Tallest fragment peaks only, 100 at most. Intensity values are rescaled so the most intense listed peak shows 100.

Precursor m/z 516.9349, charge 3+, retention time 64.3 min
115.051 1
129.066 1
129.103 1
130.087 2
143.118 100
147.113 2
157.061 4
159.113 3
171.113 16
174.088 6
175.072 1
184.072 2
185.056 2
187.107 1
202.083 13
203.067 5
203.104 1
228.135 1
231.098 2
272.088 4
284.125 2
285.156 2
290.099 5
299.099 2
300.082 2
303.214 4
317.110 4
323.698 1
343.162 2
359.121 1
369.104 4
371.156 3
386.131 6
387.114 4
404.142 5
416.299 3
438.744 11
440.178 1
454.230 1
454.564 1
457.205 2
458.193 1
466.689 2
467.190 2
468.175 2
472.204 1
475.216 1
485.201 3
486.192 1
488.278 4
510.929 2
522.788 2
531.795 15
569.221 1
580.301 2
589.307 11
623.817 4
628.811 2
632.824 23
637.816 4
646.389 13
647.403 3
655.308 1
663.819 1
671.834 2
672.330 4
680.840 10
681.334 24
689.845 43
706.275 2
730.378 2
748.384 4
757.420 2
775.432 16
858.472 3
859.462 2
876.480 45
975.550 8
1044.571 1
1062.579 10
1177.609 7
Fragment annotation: 143.118 a2; 876.480 y7; 689.845 y12++; 681.334 y12-NH3++; 632.824 y11++; 171.113 b2; 775.432 y6; 531.795 y9++; 202.083 internal NS; 646.389 y5; 589.307 y10++; 438.744 y7++; 1062.579 y9; 680.840 y12-H2O++; 975.550 y8; 1177.609 y10; 174.088 internal NS-CO; 404.142 internal NSDS; 290.099 internal SDS; 203.067 internal SD; 272.088 internal SDS-H2O; 488.278 y8++; 303.214 y2; 623.817 y11-H2O++; 317.110 internal NSD; 159.113 internal SV-CO; 858.472 y7-H2O; 416.299 y3; 185.056 internal SD-H2O; 147.113 y1; 184.072 internal NS-H2O; 285.156 b3; 299.099 internal NSD-H2O; 580.301 y10-H2O++; 231.098 internal TE; 757.420 y6-H2O; 522.788 y9-H2O++; 130.087 y1-NH3; 510.929 parent-H2O+++; 187.107 internal SV; 129.103 y1-H2O; 655.308 b7-H2O; 203.104 internal TE-CO; 228.135 internal LN; 323.698 y5++; 1044.571 y9-H2O; 175.072 internal SD-CO
Candidate: GLNSDSVTEETLRK, 99%
Chemical formula: C63H109N19O26
Calculated mass: 1547.7791 Da
Explained intensity: 85%
Bond coverage: 11 of 13
Species: Mus musculus
Measured neutral mass: 1547.783 Da
Order not shown by the fragments: G1-L2, E10-T11

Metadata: The sample is from Mus musculus. Conditions of this sample: material: primary hepatocytes; genotype: liver-specific Cluh knockout. enzyme=trypsin. Instrument = Q Exactive; fragmentation = HCD.